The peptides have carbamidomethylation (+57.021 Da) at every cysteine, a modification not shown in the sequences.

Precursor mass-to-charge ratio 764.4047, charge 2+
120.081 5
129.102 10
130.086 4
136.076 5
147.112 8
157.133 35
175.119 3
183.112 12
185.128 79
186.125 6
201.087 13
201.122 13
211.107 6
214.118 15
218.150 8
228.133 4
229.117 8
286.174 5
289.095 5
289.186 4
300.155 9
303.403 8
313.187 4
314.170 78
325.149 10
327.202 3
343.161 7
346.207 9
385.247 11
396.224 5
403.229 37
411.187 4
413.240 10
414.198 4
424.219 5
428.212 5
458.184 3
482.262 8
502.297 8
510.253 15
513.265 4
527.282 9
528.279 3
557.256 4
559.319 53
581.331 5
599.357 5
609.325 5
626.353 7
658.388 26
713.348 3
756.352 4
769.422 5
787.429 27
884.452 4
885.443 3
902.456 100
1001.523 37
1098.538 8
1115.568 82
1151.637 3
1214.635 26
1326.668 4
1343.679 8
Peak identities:
- 147.112: y1 +K
- 218.150: y2 +A
- 289.186: y3 +A
- 346.207: y4 +G
- 403.229: y5 +G
- 502.297: y6 +V
- 559.319: y7 +G
- 658.388: y8 +V
- 787.429: y9 +E
- 902.456: y10 +D
- 1001.523: y11 +V
- 1115.568: y12 +N
- 1214.635: y13 +V
- 1343.679: y14 +E
- 185.128: b2 +LA
- 314.170: b3 +E
- 413.240: b4 +V
- 527.282: b5 +N
- 626.353: b6 +V
- 129.102: y1-18
- 130.086: y1-17
- 201.122: y2-17
- 769.422: y9-18
- 884.452: y10-18
- 1098.538: y12-17
- 510.253: b5-17
- 609.325: b6-17
- 157.133: a2
- 286.174: a3
- 186.125: internal-VN-28
- 201.087: internal-AE
- 211.107: internal-EV-18
- 214.118: internal-VN
- 229.117: internal-EV
- 300.155: internal-AEV
- 313.187: internal-VNV
- 325.149: internal-EVN-18
- 343.161: internal-EVN
- 414.198: internal-AEVN
- 428.212: internal-VNVD
- 458.184: internal-NVDE
Peptide call: LAEVNVDEVGVGGAAK (secure, 99%)
Elemental formula: C65H110N18O24
Theoretical neutral mass: 1526.7940 Da
Explained intensity: 87%
Bond coverage: 14 of 15
Neutral mass: 1526.795 Da
Residues the ladder does not order: L1-A2

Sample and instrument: The enzyme used for digestion was trypsin. Which fragmentation method? HCD.